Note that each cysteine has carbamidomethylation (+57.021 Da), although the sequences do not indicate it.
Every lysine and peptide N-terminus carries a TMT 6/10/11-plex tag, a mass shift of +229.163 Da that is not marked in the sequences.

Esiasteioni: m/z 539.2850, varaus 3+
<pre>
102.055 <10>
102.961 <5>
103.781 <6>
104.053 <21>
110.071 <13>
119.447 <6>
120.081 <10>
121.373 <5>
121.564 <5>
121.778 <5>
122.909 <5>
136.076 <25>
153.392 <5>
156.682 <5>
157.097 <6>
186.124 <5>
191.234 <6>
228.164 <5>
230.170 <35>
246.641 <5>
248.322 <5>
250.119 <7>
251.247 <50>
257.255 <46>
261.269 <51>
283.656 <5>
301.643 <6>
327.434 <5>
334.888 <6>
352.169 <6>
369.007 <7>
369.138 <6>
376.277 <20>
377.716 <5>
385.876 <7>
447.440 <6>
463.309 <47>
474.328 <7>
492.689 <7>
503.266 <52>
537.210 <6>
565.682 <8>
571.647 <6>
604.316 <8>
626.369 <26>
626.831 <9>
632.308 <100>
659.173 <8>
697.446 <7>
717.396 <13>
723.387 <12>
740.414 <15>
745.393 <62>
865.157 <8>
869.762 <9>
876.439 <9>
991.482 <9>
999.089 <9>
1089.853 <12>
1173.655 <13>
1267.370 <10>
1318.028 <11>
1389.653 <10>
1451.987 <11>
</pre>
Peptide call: SADELMNYSK
Confidence: 0.99
Modifications: only the fixed ones
Elemental formula: C64[13C]8H116N14[15N]2O23S
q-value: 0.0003
Protein match: T-complex protein 1 subunit theta (MGAL_10B079740, A0A8B6CDY5)
Taxon: Mytilus galloprovincialis
Stretches of unproven order: S1-D3
Peak assignments: 376.277 (y1); 463.309 (y2); 626.369 (y3); 740.414 (y4); 503.266 (b3); 632.308 (b4); 745.393 (b5); 876.439 (b6); 723.387 (y4-NH3); 604.316 (a4); 717.396 (a5); 102.055 (immonium E); 104.053 (immonium M); 136.076 (immonium Y); 230.170 (cleaved tag)

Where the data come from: The biological source of the sample is Mytilus galloprovincialis. Conditions of this sample: run type: fraction series; material: gills; mixed conditions: control, solvent control (acetone) and TDCPP 10 µg/L at 7 and 28 days; extract: high pH reversed-phase peptide fraction; fraction: fraction 4. Digestion protease: trypsin. Instrument for these spectra: LTQ Orbitrap Elite.